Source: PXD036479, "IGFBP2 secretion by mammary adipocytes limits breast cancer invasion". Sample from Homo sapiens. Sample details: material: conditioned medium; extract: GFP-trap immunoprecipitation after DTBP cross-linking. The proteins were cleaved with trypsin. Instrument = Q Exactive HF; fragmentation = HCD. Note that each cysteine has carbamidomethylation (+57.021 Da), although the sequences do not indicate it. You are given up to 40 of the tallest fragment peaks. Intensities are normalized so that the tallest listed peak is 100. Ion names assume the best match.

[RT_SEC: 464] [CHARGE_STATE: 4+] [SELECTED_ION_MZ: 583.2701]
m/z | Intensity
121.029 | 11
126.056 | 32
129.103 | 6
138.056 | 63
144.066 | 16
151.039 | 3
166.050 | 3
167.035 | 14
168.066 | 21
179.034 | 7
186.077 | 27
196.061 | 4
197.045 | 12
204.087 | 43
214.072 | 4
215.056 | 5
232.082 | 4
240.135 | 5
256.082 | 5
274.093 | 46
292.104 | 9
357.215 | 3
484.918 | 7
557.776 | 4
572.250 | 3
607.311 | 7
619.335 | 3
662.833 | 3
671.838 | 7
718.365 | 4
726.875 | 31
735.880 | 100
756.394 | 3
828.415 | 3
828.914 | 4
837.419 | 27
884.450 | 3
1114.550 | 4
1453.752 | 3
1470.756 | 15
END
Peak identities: 619.335 y5 | 756.394 y6 +H | 884.450 y7 +Q | 1114.550 y9 +TE | 557.776 y9²⁺ | 607.311 y10²⁺ +V | 357.215 b3 +EKV | 662.833 b11²⁺ | 129.103 y1-H2O | 240.135 b2-H2O | 138.056 oxonium HexNAc fragment | 144.066 oxonium HexNAc fragment | 168.066 oxonium HexNAc-2H2O | 186.077 oxonium HexNAc-H2O | 204.087 oxonium HexNAc | 274.093 oxonium NeuAc-H2O | 292.104 oxonium NeuAc | 735.880 Y0²⁺ | 837.419 Y1²⁺ | 1470.756 Y0
Plausible peptides: {"EKVT(+859.31)EQHRQMGK": "90%"}
Modified residues: O-linked sugar of composition HexNAc2Hex1NeuAc1 on T4; Formula: C93H156N24O43S; Theoretical neutral mass: 2329.0479 Da; Precursor mass error: +1.5 ppm; Share of listed intensity explained: 71%; Source protein: Insulin-like growth factor-binding protein 2 (IGFBP2, P18065); Protein positions: 193-204; Species: Homo sapiens